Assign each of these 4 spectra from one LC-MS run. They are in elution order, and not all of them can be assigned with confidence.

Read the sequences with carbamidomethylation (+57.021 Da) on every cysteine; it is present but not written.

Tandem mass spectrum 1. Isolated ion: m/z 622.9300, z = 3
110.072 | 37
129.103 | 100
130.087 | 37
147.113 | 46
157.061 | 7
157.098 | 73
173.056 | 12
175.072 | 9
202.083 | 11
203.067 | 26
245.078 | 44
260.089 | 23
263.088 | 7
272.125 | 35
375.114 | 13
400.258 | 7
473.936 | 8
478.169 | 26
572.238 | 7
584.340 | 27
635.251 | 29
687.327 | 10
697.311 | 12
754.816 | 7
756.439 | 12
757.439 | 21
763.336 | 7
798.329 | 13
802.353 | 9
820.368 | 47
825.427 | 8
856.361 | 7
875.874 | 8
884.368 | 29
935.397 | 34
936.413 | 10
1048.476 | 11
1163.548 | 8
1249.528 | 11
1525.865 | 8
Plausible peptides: {"VGDSDGSSNLDGKKEDED": "fairly high"}
Mods: none; Mass error: -4.3 ppm; Neutral mass: 1865.768 Da
Fragment matches:
110.072 | 37 = ?
129.103 | 100 = a2
130.087 | 37 = ?
147.113 | 46 = ?
157.061 | 7 = int. SS-H2O
157.098 | 73 = b2
173.056 | 12 = int. GD
175.072 | 9 = int. SS
202.083 | 11 = int. SN
203.067 | 26 = int. DS
245.078 | 44 = y2-H2O
260.089 | 23 = int. GDS
263.088 | 7 = y2
272.125 | 35 = b3
375.114 | 13 = int. GDSD
400.258 | 7 = ?
473.936 | 8 = ?
478.169 | 26 = ?
572.238 | 7 = ?
584.340 | 27 = ?
635.251 | 29 = y5
687.327 | 10 = ?
697.311 | 12 = y13++
754.816 | 7 = y14++
756.439 | 12 = ?
757.439 | 21 = ?
763.336 | 7 = y6
798.329 | 13 = y15++
802.353 | 9 = y7-H2O
820.368 | 47 = y7
825.427 | 8 = ?
856.361 | 7 = ?
875.874 | 8 = ?
884.368 | 29 = y17++
935.397 | 34 = y8
936.413 | 10 = ?
1048.476 | 11 = y9
1163.548 | 8 = ?
1249.528 | 11 = ?
1525.865 | 8 = ?

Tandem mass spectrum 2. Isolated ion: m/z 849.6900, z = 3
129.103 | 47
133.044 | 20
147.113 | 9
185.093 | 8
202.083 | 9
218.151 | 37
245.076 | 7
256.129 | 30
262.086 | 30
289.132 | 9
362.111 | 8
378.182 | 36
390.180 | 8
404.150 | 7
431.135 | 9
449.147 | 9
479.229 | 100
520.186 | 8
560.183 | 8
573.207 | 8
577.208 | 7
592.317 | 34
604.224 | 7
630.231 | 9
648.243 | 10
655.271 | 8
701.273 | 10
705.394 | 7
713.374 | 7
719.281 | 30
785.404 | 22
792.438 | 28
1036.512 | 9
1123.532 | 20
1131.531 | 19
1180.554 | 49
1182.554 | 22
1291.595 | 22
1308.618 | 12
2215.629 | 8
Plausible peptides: {"GGSCSQAACSNSAQGSDESLITCKA as its M+1 isotope": "medium", "GGSCSQAACSN(+0.98)SAQGSDESLITCKA": "very low"}
The 1 Da shift has two readings: isotope or deamidation.
Neutral mass: 2546.048 Da (M+1 peak)
Fragment matches (first sequence):
129.103 | 47 = ?
133.044 | 20 = C(cam) immonium
147.113 | 9 = ?
185.093 | 8 = ?
202.083 | 9 = b3
218.151 | 37 = y2
245.076 | 7 = int. DE
256.129 | 30 = ?
262.086 | 30 = int. TC
289.132 | 9 = int. CK
362.111 | 8 = b4
378.182 | 36 = y3
390.180 | 8 = int. TCK
404.150 | 7 = ?
431.135 | 9 = b5-H2O
449.147 | 9 = b5
479.229 | 100 = y4
520.186 | 8 = ?
560.183 | 8 = b6-NH3
573.207 | 8 = ?
577.208 | 7 = b6
592.317 | 34 = y5
604.224 | 7 = ?
630.231 | 9 = b7-H2O
648.243 | 10 = b7
655.271 | 8 = ?
701.273 | 10 = b8-H2O
705.394 | 7 = y6
713.374 | 7 = ?
719.281 | 30 = b8
785.404 | 22 = ?
792.438 | 28 = y7
1036.512 | 9 = y9
1123.532 | 20 = y10
1131.531 | 19 = ?
1180.554 | 49 = y11
1182.554 | 22 = ?
1291.595 | 22 = y12-NH3
1308.618 | 12 = y12
2215.629 | 8 = ?

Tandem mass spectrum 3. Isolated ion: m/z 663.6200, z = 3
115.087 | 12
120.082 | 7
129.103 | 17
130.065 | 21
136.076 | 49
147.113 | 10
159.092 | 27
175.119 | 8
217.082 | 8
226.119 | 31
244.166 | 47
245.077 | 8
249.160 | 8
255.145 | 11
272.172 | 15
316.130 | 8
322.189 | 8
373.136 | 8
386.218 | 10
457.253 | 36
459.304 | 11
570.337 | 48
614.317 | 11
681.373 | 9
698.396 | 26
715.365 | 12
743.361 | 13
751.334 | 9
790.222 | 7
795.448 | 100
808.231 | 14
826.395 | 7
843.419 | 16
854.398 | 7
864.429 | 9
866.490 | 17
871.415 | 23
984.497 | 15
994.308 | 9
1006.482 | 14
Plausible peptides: {"DEDM(+15.99)DGEWEAPQIANPR": "fairly high"}
Mods: oxidation on M4; Mass error: +8.2 ppm; Neutral mass: 1987.838 Da
Fragment matches:
115.087 | 12 = ?
120.082 | 7 = ?
129.103 | 17 = ?
130.065 | 21 = ?
136.076 | 49 = ?
147.113 | 10 = ?
159.092 | 27 = W immonium
175.119 | 8 = y1
217.082 | 8 = a2
226.119 | 31 = int. PQ
244.166 | 47 = ?
245.077 | 8 = b2
249.160 | 8 = ?
255.145 | 11 = y2-NH3
272.172 | 15 = y2
316.130 | 8 = int. EW
322.189 | 8 = ?
373.136 | 8 = ?
386.218 | 10 = y3
457.253 | 36 = y4
459.304 | 11 = ?
570.337 | 48 = y5
614.317 | 11 = ?
681.373 | 9 = y6-NH3
698.396 | 26 = y6
715.365 | 12 = ?
743.361 | 13 = ?
751.334 | 9 = ?
790.222 | 7 = b7-H2O
795.448 | 100 = y7
808.231 | 14 = b7
826.395 | 7 = ?
843.419 | 16 = ?
854.398 | 7 = ?
864.429 | 9 = ?
866.490 | 17 = y8
871.415 | 23 = ?
984.497 | 15 = ?
994.308 | 9 = b8
1006.482 | 14 = ?
Probably mixed in: KNEELEQLYQDQEVPK [z=3] - 147.113 [y1], 244.166 [y2], 614.317 [b5], 715.365 [y6], 743.361 [b6], 843.419 [y7], 871.415 [b7], 984.497 [b8], 1006.482 [y8]

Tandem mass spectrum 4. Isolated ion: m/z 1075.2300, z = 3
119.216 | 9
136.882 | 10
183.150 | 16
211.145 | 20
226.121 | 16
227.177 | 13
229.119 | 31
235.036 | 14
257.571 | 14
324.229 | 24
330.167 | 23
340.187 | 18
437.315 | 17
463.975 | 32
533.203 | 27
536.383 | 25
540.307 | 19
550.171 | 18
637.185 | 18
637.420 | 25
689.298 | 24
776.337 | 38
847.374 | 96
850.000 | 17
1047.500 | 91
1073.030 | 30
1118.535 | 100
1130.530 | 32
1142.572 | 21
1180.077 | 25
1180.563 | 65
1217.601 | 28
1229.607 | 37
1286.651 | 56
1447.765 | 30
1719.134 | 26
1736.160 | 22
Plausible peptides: {"VETPLLLVVN(+0.98)GKPQGSSSQAVATVASRPQCE": "fairly high"}
Mods: deamidation on N10; Mass error: +3.9 ppm; Neutral mass: 3222.668 Da
Fragment matches:
119.216 | 9 = ?
136.882 | 10 = ?
183.150 | 16 = int. PL-CO
211.145 | 20 = int. PL
226.121 | 16 = int. PQ
227.177 | 13 = int. LL
229.119 | 31 = b2
235.036 | 14 = ?
257.571 | 14 = ?
324.229 | 24 = int. PLL
330.167 | 23 = b3
340.187 | 18 = ?
437.315 | 17 = int. PLLL
463.975 | 32 = ?
533.203 | 27 = y4
536.383 | 25 = int. PLLLV
540.307 | 19 = b5
550.171 | 18 = ?
637.185 | 18 = ?
637.420 | 25 = ?
689.298 | 24 = y5
776.337 | 38 = y6
847.374 | 96 = y7
850.000 | 17 = ?
1047.500 | 91 = y9
1073.030 | 30 = y21++
1118.535 | 100 = y10
1130.530 | 32 = y22++
1142.572 | 21 = ?
1180.077 | 25 = y23++
1180.563 | 65 = ?
1217.601 | 28 = y11
1229.607 | 37 = y24++
1286.651 | 56 = ?
1447.765 | 30 = y28++
1719.134 | 26 = ?
1736.160 | 22 = ?

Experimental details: The biological material was derived from Homo sapiens. Recorded for this sample: strain: HEK293T; material: cells; method: Q Exactive, data-dependent MS/MS. These are HCD spectra.